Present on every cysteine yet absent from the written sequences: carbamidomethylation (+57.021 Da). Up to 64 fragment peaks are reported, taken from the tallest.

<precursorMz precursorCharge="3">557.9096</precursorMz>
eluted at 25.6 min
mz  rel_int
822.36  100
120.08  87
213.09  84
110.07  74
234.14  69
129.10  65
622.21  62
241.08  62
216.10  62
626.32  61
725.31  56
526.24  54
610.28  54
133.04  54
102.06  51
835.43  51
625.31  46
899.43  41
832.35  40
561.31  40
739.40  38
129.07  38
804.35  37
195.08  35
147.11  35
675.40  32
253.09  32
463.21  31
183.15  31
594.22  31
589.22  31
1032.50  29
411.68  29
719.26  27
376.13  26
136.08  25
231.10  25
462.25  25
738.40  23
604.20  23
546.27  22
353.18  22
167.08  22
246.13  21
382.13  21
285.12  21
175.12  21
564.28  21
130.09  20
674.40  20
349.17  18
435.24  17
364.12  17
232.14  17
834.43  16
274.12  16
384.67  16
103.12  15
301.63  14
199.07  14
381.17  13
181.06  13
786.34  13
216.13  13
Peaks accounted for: 102.06: a1; 110.07: H immonium; 120.08: F immonium; 129.10: y1-H2O; 130.09: y1-NH3; 147.11: y1; 213.09: int PD; 216.13: y2-H2O; 231.10: a2; 234.14: y2; 241.08: b2-H2O; 253.09: int DH; 349.17: y3; 364.12: int EDH-H2O; 382.13: int EDH; 411.68: y7++; 463.21: y4; 589.22: int PDFND; 610.28: y5; 622.21: b5-H2O; 719.26: b6-H2O; 725.31: y6; 804.35: y7-H2O; 822.36: y7; 832.35: b7-H2O; 1032.50: y9
Suggested sequence: EEEDHPLPDFNDSK (firm)
Modified residues: none
Chemical formula: C71H102N18O29
Theoretical neutral mass: 1670.7060 Da
Share of listed intensity explained: 52%
Cleavages seen: 8 of 13
Precursor neutral mass: 1670.707 Da
Probable co-eluting peptide: TNCLVFM(ox)GR, 2+, precursor 557.26. Ions: 175.12: y1; 216.10: b2; 232.14: y2; 376.13: b3; 526.24: y4; 625.31: y5; 738.40: y6

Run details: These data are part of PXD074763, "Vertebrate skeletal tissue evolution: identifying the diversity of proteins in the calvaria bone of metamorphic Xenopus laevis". Sample: Xenopus laevis. Recorded for this sample: material: calvaria bone (frontoparietal); time: stage NF60 (metamorphic tadpole). Digestion protease: trypsin. The instrument in this experiment was Q Exactive HF-X; ions were fragmented by HCD.